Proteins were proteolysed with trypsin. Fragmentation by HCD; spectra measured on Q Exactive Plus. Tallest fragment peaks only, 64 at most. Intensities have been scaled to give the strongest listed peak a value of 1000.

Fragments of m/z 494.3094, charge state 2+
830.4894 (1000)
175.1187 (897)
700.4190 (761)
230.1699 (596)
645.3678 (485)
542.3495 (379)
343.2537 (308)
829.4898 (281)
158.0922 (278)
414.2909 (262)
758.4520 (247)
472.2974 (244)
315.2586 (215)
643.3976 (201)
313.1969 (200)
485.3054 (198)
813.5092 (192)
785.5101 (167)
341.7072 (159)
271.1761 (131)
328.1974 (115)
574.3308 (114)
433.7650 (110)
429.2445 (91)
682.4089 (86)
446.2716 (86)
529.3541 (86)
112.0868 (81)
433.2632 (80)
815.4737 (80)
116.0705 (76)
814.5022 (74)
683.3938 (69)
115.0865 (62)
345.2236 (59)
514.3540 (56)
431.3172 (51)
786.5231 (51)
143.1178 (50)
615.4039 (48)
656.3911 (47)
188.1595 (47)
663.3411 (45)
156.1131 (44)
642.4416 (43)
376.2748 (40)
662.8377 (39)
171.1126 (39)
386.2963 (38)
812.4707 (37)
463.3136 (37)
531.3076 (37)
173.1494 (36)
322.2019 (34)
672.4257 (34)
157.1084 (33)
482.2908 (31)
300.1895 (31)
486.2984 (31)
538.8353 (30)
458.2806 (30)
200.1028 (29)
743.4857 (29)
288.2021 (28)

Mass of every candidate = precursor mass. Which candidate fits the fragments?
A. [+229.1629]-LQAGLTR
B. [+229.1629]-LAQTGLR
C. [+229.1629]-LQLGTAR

Candidate B: [+229.1629]-LAQTGLR. Count of matched b and y ions: 6 for A, 12 for B and 4 for C.

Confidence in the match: almost certain
Explained peaks: 175.1187 y1, 700.4190 b5, 230.1699 intact tag, 645.3678 y6, 542.3495 b3, 343.2537 b1, 158.0922 y1-17, 414.2909 b2, 315.2586 a1, 643.3976 b4, 485.3054 precursor-18^2, 813.5092 b6, 785.5101 a6, 271.1761 y2-17, 328.1974 y3-17, 574.3308 y5, 429.2445 y4-17, 682.4089 b5-18, 446.2716 y4, 112.0868 imm R-17, 683.3938 b5-17, 345.2236 y3, 514.3540 a3, 143.1178 int. GL-28, 615.4039 a4, 171.1126 int. GL, 386.2963 a2, 672.4257 a5, 157.1084 y1-18, 200.1028 int. AQ, 288.2021 y2